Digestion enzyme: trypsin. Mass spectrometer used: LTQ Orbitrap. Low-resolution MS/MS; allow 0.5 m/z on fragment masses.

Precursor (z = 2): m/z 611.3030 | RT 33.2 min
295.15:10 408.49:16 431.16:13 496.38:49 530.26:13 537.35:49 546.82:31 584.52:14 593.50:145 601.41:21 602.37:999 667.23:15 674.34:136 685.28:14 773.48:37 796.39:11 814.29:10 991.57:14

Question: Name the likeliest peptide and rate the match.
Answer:
- ETSMVHELNR[+6.0201]: 99%

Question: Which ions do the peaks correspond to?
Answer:
y2+	295.15
y4+	537.35
y5+	674.34
y6+	773.48
y8++	496.38
y9++	546.82
b6+	685.28
b4-H2O+	431.16
b5-H2O+	530.26
b7-H2O+	796.39
prec-H2O++	602.37